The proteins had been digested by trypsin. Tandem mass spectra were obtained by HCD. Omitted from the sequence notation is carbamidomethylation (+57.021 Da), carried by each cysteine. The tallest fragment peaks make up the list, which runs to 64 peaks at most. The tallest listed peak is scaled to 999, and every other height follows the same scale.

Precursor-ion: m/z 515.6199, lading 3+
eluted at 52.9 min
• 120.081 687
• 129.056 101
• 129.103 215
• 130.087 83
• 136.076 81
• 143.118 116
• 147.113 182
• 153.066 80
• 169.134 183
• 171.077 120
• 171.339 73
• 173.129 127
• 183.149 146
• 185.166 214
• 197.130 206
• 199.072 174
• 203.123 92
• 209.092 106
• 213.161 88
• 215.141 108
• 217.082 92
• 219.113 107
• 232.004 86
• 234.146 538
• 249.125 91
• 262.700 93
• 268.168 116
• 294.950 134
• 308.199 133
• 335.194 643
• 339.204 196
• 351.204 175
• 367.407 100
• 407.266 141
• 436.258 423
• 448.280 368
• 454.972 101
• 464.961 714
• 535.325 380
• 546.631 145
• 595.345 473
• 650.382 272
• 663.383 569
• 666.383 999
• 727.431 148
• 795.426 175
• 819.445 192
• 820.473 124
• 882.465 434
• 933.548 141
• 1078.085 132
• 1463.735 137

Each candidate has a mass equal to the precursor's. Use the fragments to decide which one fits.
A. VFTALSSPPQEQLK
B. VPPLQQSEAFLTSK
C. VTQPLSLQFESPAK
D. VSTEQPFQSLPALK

Answer: B

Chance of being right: 99%
Explained peaks:
147.113	y1
234.146	y2
335.194	y3
448.280	y4
595.345	y5
666.383	y6
795.426	y7
882.465	y8
197.130	b2
407.266	b4
535.325	b5
663.383	b6
129.103	y1-H2O
130.087	y1-NH3
169.134	a2
199.072	int. SE-H2O
215.141	int. LT
217.082	int. SE
219.113	int. AF
308.199	int. PPL
339.204	int. PLQ
436.258	int. PPLQ
120.081	imm(F)